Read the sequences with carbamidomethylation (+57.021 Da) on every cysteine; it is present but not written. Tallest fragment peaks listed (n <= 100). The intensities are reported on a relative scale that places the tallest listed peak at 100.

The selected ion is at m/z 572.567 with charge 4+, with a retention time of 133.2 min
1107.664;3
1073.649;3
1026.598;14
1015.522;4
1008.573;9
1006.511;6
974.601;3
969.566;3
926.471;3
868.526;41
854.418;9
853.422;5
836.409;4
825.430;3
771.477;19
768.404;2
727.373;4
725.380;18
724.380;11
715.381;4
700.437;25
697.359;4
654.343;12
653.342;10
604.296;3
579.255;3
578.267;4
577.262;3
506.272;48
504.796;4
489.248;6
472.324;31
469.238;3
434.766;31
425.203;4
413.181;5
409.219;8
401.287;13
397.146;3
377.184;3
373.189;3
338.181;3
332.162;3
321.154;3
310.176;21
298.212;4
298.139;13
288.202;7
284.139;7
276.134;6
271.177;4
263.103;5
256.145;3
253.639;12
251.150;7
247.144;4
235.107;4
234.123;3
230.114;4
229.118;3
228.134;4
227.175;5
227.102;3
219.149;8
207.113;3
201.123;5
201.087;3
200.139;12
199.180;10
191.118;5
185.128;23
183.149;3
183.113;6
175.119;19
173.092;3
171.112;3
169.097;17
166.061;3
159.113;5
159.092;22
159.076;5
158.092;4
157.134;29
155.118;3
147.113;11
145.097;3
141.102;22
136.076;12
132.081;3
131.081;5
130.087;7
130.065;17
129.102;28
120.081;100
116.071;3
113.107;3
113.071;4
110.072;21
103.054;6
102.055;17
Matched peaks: 175.119 = y1; 288.202 = y2; 401.287 = y3; 472.324 = y4; 700.437 = y6; 771.477 = y7; 868.526 = y8; 434.766 = y8^2; 969.566 = y9; 1026.598 = y10; 185.128 = b2; 298.212 = b3; 715.381 = b8; 1015.522 = b12; 158.092 = y1-NH3; 271.177 = y2-NH3; 504.796 = y10-H2O^2; 768.404 = b9-H2O; 926.471 = b11-H2O; 157.134 = a2; 131.081 = internal TG-CO; 141.102 = internal PA-CO; 145.097 = internal TA-CO; 159.076 = internal TG; 169.097 = internal PA; 171.112 = internal IG; 173.092 = internal TA; 199.180 = internal LI-CO; 201.087 = internal AE; 201.123 = internal EV-CO; 219.149 = internal FV-CO; 227.175 = internal LI; 229.118 = internal EV; 230.114 = internal TAG; 247.144 = internal FV; 276.134 = internal GAF; 298.139 = internal PAE; 377.184 = internal TGAF; 102.055 = immonium E; 120.081 = immonium F
Likeliest peptide: ALIGMTAGATGAFVGTPAEVALIR (confidence 99%)
Calculated monoisotopic mass: 2286.2406 Da
From protein: Mitochondrial 2-oxoglutarate/malate carrier protein (Slc25a11, Q9CR62)
Observed mass: 2286.239 Da
Further peaks fit a co-eluting peptide: FDLNSPWEAFPAYR [z=3] - 263.103 = b2; 338.181 = y2; 409.219 = y3; 506.272 = y4; 577.262 = b5; 653.342 = y5; 724.380 = y6; 853.422 = y7

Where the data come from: The analysed material came from Mus musculus. Experimental condition: genotype: wild type; material: heart; extract: integral membrane fraction (carbonate-extracted); time: adult. The peptides result from digestion with trypsin.